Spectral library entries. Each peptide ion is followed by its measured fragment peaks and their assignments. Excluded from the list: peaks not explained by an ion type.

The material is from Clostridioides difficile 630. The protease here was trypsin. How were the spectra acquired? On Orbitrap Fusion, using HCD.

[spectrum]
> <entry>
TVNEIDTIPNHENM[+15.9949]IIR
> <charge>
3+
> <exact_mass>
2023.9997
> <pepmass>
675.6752
173.128 <100> a2
175.119 <8> y1
199.071 <4> internal DT-H2O
201.124 <22> b2
212.102 <3> internal PN
216.098 <13> internal NE-CO
217.082 <6> internal DT
226.083 <8> internal NE-H2O
229.118 <3> internal ID
244.093 <28> internal NE
312.156 <15> internal IDT-H2O
315.167 <8> b3
330.166 <10> internal IDT
357.177 <14> internal NEI
444.208 <6> b4
464.739 <6> y7 2+
472.206 <4> internal NEID
521.758 <4> y8 2+
538.288 <14> y9-CH4SO 2+
561.772 <8> y9-NH3 2+
570.285 <36> y9 2+
598.367 <4> y5-CH4SO
626.823 <4> y10 2+
662.366 <5> y5
734.867 <6> y12 2+
791.408 <8> y6
928.468 <6> y7
1042.512 <4> y8
1075.564 <64> y9-CH4SO
1122.541 <4> y9-NH3
1139.562 <51> y9
1188.651 <3> y10-CH4SO
1404.721 <5> y12-CH4SO
Reliability: secure

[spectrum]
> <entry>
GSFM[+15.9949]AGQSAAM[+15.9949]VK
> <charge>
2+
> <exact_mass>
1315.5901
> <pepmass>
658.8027
147.113 <20> y1
191.085 <21> internal M[+15.9949]A-CO
219.080 <27> internal M[+15.9949]A
246.181 <20> y2
274.119 <91> b3-H2O
276.102 <6> internal M[+15.9949]AG
292.129 <39> b3
295.111 <25> internal FM[+15.9949]
329.217 <19> y3-CH4SO
366.147 <8> internal FM[+15.9949]A
377.152 <9> internal SAAM[+15.9949]
393.216 <32> y3
400.256 <14> y4-CH4SO
421.155 <16> b4-H2O
439.164 <21> b4
446.206 <31> b5-CH4SO
464.259 <23> y4
471.294 <13> y5-CH4SO
492.191 <6> b5-H2O
503.225 <11> b6-CH4SO
535.289 <20> y5
558.324 <37> y6-CH4SO
622.325 <51> y6
626.804 <9> prec-CH4SO 2+
627.308 <9> prec-CH4SO 2+ isotope
686.384 <11> y7-CH4SO
733.355 <16> y7-NH3
743.405 <93> y8-CH4SO
750.388 <16> y7
790.385 <13> y8-NH3
807.404 <100> y8
814.442 <80> y9-CH4SO
861.413 <11> y9-NH3
878.442 <81> y9
961.477 <28> y10-CH4SO
1025.472 <15> y10
Reliability: secure

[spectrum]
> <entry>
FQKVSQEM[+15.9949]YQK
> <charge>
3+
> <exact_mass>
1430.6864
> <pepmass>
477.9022
147.113 <100> y1
257.161 <39> y2-H2O
258.145 <58> y2-NH3
259.106 <31> b2-NH3
275.172 <41> y2
276.134 <42> b2
356.231 <27> internal QKV
438.233 <78> y3
443.264 <27> internal QKVS
503.297 <41> b4
521.272 <48> y4-CH4SO
578.794 <21> y9 2+
585.275 <37> y4
634.290 <31> b10-H2O 2+
714.304 <51> y5
865.402 <61> y7-CH4SO
911.408 <24> y7-H2O
929.411 <49> y7
964.474 <69> y8-CH4SO
1028.466 <24> y8
Reliability: secure

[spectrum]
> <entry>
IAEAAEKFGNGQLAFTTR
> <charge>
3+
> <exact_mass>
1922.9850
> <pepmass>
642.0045
157.134 <80> a2
173.091 <16> internal AE-CO
175.118 <22> y1
185.129 <79> b2
201.087 <46> internal AE
240.134 <35> internal EK-H2O
258.144 <8> internal EK
272.124 <50> internal AEA
276.166 <15> y2
314.171 <21> b3
343.160 <18> internal AEAA
377.214 <26> y3
524.283 <53> y4
595.320 <97> y5
661.847 <9> y12-NH3 2+
670.359 <29> y12 2+
708.404 <71> y6
734.892 <10> y13 2+
797.405 <12> y15-NH3 2+
805.913 <10> y15 2+
806.416 <11> y15 2+ isotope
836.462 <15> y7
861.437 <12> y16-H2O 2+
861.942 <14> y16-H2O 2+ isotope
870.452 <15> y16 2+
893.480 <27> y8
905.961 <14> y17 2+
906.458 <20> y17 2+ isotope
1007.519 <22> y9
1047.527 <15> y10-NH3
1064.550 <100> y10
1211.613 <95> y11
1339.700 <13> y12
1340.704 <15> y12 isotope
1468.732 <10> y13
Reliability: secure

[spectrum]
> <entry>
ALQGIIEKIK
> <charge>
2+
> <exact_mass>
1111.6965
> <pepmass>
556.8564
147.113 <19> y1
157.134 <100> a2
185.128 <30> b2
186.087 <8> internal QG
214.154 <4> internal LQ-CO
240.135 <21> internal EK-H2O
242.149 <11> internal LQ
243.134 <8> internal IE
258.145 <10> internal EK
260.197 <10> y2
284.197 <14> internal GII
299.170 <7> internal LQG
313.184 <9> b3
370.210 <16> b4
371.228 <13> internal IEK
388.290 <29> y3
413.239 <10> internal GIIE
455.792 <30> y8-H2O 2+
456.285 <61> y8-NH3 2+
499.325 <5> y4-H2O
517.337 <28> y4
521.336 <7> y9 2+
630.419 <45> y5
743.501 <14> y6
800.524 <92> y7
911.560 <43> y8-NH3
928.575 <34> y8
Reliability: secure